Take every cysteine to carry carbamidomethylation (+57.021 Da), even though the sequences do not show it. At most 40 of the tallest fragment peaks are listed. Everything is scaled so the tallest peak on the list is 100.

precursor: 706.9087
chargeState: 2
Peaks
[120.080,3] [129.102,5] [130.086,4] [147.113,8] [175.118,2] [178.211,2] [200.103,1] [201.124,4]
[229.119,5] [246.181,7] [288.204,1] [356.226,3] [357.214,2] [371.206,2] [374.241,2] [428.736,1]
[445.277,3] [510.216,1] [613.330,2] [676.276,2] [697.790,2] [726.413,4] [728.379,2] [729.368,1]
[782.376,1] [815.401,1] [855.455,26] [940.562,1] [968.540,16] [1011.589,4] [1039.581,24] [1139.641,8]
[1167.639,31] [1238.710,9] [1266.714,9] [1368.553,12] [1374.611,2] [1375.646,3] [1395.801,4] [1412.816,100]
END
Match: VRDLELELAQVK
ID confidence: 99%
Could also be: none
Modified residues: none
Formula: C62H109N17O20
Matched intensity: 86%
Backbone bonds with an ion: 8 of 11
Residues the ladder does not order: V1-D3, L4-E5
Peak assignments:
* 129.102 = y1-H2O
* 130.086 = y1-NH3
* 147.113 = y1
* 200.103 = int. AQ
* 201.124 = int. DL-CO
* 229.119 = int. DL
* 246.181 = y2
* 357.214 = y3-NH3
* 371.206 = b3
* 374.241 = y3
* 445.277 = y4
* 613.330 = b5
* 726.413 = b6
* 855.455 = b7
* 968.540 = b8
* 1011.589 = a9
* 1039.581 = b9
* 1139.641 = y10-H2O
* 1167.639 = b10
* 1238.710 = a11
* 1266.714 = b11
* 1412.816 = p

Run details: Species in the dataset: Spodoptera frugiperda and Trichoplusia ni. The sample: strain: High Five; material: cells; extract: tryptic peptides, high pH reversed-phase prefractionated; method: MaxQuant Andromeda peak list, HCD FTMS. Digested with trypsin. Multiply charged fragments may be listed at their singly charged m/z, since the data were charge-deconvoluted.